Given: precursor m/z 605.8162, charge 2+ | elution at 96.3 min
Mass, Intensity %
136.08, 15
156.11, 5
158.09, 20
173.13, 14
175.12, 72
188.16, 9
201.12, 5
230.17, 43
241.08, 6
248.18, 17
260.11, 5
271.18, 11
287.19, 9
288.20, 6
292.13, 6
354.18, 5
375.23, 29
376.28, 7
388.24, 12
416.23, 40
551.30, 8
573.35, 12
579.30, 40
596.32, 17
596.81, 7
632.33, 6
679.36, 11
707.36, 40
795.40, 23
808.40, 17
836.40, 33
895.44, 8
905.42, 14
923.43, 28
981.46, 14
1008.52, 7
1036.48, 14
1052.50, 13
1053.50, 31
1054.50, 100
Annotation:
| m/z | ion |
|---|---|
| 136.08 | immonium Y |
| 158.09 | y1-NH3 |
| 173.13 | int(SL-CO) |
| 175.12 | y1 |
| 201.12 | int(SL) |
| 230.17 | cleaved tag |
| 271.18 | y2-NH3 |
| 287.19 | b1 |
| 288.20 | y2 |
| 292.13 | int(YQ) |
| 375.23 | y3 |
| 388.24 | a2 |
| 416.23 | b2 |
| 551.30 | a3 |
| 579.30 | b3 |
| 596.81 | prec-H2O++ |
| 632.33 | y5 |
| 679.36 | a4 |
| 707.36 | b4 |
| 795.40 | y6 |
| 808.40 | a5 |
| 836.40 | b5 |
| 895.44 | a6 |
| 905.42 | b6-H2O |
| 923.43 | b6 |
Interpretation: [TMT6plex]-GEYQESLR - 0.99
Chemical formula: C49[13C]4H84N13[15N]O18 | Intensity explained: 66% | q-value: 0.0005 | Taxon: Homo sapiens | Observed mass: 1209.618 Da

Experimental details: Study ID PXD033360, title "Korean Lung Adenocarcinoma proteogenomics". Species sampled: Homo sapiens. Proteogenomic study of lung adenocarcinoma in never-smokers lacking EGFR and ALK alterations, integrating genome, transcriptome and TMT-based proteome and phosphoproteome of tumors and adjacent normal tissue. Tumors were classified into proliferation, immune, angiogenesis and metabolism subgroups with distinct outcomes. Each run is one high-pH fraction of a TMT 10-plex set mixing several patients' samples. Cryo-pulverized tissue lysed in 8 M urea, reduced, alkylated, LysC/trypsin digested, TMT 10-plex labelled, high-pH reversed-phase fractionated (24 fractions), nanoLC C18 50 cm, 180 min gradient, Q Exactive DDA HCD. Experimental condition: material: lung tissue; clinical group: never-smoker lung adenocarcinoma without EGFR or ALK alteration; extract: tryptic peptides, high-pH reversed-phase fraction, global proteome; fraction: 12. Protease for the digest: trypsin. The spectra come from Q Exactive, and fragmentation was by HCD.